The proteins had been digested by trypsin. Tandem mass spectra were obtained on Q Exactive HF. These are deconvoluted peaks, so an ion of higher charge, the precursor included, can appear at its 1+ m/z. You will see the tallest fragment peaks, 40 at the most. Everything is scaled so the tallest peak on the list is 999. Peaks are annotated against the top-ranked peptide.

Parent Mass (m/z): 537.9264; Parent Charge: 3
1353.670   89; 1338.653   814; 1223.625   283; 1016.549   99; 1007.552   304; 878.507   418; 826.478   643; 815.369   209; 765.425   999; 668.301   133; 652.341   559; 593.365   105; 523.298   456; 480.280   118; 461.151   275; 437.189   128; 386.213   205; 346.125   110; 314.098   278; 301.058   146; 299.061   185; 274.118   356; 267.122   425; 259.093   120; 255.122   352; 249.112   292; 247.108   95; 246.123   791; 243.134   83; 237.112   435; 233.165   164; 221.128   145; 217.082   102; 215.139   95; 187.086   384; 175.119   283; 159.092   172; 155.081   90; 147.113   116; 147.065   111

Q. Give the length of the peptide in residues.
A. 13 residues in total.

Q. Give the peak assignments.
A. 175.12 y1 +R | 523.30 y4 +GYK | 652.34 y5 +E | 765.43 y6 +L | 878.51 y7 +I | 1007.55 y8 +E | 1223.63 y10 +SE | 1338.65 y11 +D | 274.12 b2 +SW | 246.12 a2 | 215.14 int. EI-28 | 217.08 int. SE | 243.13 int. EI | 259.09 int. EE | 346.13 int. SEE | 461.15 int. DSEE | 159.09 W immonium

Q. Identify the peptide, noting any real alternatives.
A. SWDSEEILEGYKR
Est. probability: 0.99
Next best: none in contention

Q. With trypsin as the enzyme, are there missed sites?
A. 1 missed: after K12.

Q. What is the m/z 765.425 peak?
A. The peak at m/z 765.425 is the ion y6, which here means the last 6 residues (LEGYKR), charge 1+.

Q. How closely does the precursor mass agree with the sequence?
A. Theoretical m/z = 537.9265, thus error = -0.2 ppm.